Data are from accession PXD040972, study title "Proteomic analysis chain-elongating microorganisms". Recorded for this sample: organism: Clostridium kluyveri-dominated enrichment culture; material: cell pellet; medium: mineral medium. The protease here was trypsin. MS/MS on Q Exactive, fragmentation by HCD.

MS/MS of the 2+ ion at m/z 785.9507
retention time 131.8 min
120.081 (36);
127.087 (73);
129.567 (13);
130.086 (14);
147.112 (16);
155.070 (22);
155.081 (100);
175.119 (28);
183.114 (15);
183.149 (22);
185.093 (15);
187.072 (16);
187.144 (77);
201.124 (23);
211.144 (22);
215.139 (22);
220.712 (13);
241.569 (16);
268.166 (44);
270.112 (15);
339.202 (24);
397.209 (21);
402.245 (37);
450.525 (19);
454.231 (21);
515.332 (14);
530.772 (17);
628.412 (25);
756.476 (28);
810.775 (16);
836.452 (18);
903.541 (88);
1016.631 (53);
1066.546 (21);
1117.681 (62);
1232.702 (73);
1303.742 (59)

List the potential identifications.
GPLADTIFQLLGGIR
Estimated confidence: 99%
Not ruled out: n/a

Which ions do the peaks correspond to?
- 175.119: y1
- 402.245: y4
- 515.332: y5
- 628.412: y6
- 756.476: y7
- 903.541: y8
- 1016.631: y9
- 1117.681: y10
- 1232.702: y11
- 1303.742: y12
- 155.081: b2
- 268.166: b3
- 339.202: b4
- 454.231: b5
- 127.087: a2
- 183.149: internal PL-CO
- 187.072: internal AD
- 187.144: internal TI-CO
- 211.144: internal PL
- 215.139: internal TI
- 397.209: internal PLAD
- 120.081: imm. F

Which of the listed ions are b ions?
b2, b3, b4 and b5.

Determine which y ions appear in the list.
y1, y4, y5, y6, y7, y8, y9, y10, y11 and y12.